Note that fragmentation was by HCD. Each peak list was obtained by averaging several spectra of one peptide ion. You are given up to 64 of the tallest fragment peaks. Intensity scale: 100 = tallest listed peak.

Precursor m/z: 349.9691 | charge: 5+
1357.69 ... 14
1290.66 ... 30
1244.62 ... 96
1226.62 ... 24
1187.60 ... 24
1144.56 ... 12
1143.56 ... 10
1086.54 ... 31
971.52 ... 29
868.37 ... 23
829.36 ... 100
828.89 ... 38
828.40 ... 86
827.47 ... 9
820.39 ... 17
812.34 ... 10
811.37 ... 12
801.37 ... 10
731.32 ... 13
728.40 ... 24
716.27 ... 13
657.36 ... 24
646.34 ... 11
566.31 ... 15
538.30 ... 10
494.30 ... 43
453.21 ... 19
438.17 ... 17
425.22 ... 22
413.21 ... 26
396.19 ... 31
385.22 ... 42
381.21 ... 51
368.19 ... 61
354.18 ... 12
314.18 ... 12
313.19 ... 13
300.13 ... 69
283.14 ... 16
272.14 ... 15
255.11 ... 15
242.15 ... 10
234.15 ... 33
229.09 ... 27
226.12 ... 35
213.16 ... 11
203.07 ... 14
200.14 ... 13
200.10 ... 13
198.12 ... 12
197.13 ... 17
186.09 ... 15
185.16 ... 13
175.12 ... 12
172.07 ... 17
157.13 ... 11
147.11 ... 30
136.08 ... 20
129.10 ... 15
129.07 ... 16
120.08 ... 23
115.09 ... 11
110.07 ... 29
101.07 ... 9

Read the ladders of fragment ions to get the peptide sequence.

Precursor neutral mass is 1744.809 Da (m/z 349.9691, charge state 5+).

y ions read from the C-terminal end; the starting point is water plus a proton (19.018):
y1 147.11: +128.09 = K
y2 234.15: +87.04 = S
y3 381.21: +147.06 = F
y4 494.30: +113.09 = L/I
y5 657.36: +163.06 = Y
y6 728.40: +71.04 = A
y7 827.47: +99.07 = V
y9 971.52: +144.05 = a gap that may be G + S (this step gives no order)
y10 1086.54: +115.02 = D
y11 1187.60: +101.06 = T
y12 1244.62: +57.02 = G
y13 1357.69: +113.07 = L/I
Spacing between the final y ion and MH+: 388.13 = a gap (residues unknown)

What the steps support is {388.13}LGTD{144.05}VAYLFSK; they leave the rest open. L = Leu or Ile.

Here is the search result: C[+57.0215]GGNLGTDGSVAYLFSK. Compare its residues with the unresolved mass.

C[+57.0215]GGN weighs 388.117, for the gap of 388.13.
GS weighs 144.053, for the gap of 144.05.
Whole peptide: calculated 1744.809 Da, measured 1744.809.

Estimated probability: 99%
Assignments:
m/z 120.08: imm. F
m/z 129.10: y1-H2O
m/z 136.08: imm. Y
m/z 147.11: y1
m/z 229.09: int. GGN
m/z 234.15: y2
m/z 381.21: y3
m/z 494.30: y4
m/z 657.36: y5
m/z 728.40: y6
m/z 827.47: y7
m/z 971.52: y9
m/z 1086.54: y10
m/z 1187.60: y11
m/z 1226.62: y12-H2O
m/z 1244.62: y12
m/z 1357.69: y13